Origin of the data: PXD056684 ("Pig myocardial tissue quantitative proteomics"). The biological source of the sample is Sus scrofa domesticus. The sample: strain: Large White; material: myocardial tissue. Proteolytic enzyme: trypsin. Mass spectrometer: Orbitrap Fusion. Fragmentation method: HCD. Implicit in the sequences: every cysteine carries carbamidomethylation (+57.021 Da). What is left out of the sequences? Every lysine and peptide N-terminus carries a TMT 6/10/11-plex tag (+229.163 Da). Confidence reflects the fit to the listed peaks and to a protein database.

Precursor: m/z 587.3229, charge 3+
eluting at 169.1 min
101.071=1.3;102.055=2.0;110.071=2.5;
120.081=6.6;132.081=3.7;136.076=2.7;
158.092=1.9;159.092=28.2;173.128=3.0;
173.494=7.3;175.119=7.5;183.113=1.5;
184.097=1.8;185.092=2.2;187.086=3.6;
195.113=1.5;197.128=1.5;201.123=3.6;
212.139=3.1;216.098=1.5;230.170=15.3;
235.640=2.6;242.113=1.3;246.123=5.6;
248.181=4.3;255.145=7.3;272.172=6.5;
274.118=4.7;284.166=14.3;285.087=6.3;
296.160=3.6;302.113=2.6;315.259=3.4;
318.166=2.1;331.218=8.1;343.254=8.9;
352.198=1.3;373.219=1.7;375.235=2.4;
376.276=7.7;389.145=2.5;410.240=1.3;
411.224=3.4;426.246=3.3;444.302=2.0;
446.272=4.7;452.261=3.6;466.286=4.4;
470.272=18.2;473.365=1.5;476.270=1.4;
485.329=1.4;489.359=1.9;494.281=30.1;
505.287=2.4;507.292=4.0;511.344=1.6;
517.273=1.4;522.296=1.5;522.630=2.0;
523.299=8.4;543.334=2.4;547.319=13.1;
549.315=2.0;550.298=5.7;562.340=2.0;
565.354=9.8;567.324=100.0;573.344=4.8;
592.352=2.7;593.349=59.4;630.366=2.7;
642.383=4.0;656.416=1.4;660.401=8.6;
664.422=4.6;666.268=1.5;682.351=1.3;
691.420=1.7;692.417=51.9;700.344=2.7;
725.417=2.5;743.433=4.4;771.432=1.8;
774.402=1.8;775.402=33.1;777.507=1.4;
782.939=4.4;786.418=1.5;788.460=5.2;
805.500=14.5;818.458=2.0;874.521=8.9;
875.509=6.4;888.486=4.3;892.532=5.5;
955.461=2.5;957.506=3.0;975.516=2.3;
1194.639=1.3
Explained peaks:
175.119: y1 +R
272.172: y2 +P
373.219: y3 +T
470.272: y4 +P
235.640: y4++
567.324: y5 +P
284.166: y5++
682.351: y6 +D
955.461: y8 +SW
331.218: b1 +T
494.281: b2 +Y
593.349: b3 +V
692.417: b4 +V
805.500: b5 +L
892.532: b6 +S
158.092: y1-NH3
255.145: y2-NH3
452.261: y4-H2O
549.315: y5-H2O
550.298: y5-NH3
476.270: b2-H2O
874.521: b6-H2O
466.286: a2
565.354: a3
664.422: a4
777.507: a5
173.128: internal LS-CO
183.113: internal LS-H2O
195.113: internal PP
201.123: internal LS
246.123: internal SW-CO
274.118: internal SW
296.160: internal PPT
302.113: internal WD
389.145: internal SWD
136.076: imm Y
159.092: imm W
230.170: whole tag
Shortlist:
#1 TYVVLSWDPPTPR 0.99
Modifications: only the fixed ones
Calculated mass: 1758.9508 Da
Precursor mass error: -2.2 ppm
Intensity explained: 65%
Bonds covered: 12 of 12